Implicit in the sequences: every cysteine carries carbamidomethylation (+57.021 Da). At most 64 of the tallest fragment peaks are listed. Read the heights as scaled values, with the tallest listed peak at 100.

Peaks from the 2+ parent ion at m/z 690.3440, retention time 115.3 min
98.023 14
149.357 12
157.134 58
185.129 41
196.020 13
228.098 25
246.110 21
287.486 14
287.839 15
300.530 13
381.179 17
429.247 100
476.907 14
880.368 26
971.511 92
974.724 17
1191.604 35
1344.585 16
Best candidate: STGYGEDLKPNAK, good, 90%
Chemical formula: C59H94N16O22
Theoretical neutral mass: 1378.6729 Da
Measured neutral mass: 1378.673 Da
Ion assignments:
m/z 429.247: y4
m/z 971.511: y9
m/z 1191.604: y11
m/z 228.098: b3-H2O
m/z 246.110: b3

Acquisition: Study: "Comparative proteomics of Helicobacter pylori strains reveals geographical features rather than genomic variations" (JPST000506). The study profiles the whole proteomes of 7 Helicobacter pylori strains by LC-MS/MS. It searches the data against a non-redundant tryptic peptide database built from 52 sequenced H. pylori genomes, so that strains without a sequenced genome can also be analysed. Strains are clustered by proteome profile and compared with genome-based clustering, and phosphorylation sites are identified. Conditions of this sample: organism: Helicobacter pylori. Proteins were subjected to digestion with trypsin.